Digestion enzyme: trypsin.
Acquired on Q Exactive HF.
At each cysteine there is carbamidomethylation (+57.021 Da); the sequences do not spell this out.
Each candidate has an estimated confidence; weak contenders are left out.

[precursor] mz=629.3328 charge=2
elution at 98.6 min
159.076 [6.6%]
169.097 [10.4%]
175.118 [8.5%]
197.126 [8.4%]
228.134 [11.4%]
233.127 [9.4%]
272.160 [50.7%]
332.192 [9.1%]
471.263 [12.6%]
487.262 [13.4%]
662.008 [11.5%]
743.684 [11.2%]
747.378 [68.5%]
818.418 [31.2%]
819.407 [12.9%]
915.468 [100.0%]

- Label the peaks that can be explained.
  {"175.118": "y1 +R", "471.263": "y4 +AQP", "747.378": "y6 +FE", "818.418": "y7 +A", "915.468": "y8 +P", "159.076": "b2 +TG", "272.160": "b3 +L", "169.097": "internal AP"}

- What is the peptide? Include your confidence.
  TGLAPAFEAQPR
Chance of being right: 0.99

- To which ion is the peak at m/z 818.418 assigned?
  The peak at m/z 818.418 is the ion y7, which here means the last 7 residues (AFEAQPR), charge 1+.

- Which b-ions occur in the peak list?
  b2 and b3.

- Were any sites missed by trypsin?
  No.

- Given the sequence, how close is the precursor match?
  Expected m/z 629.3329; deviation -0.2 ppm.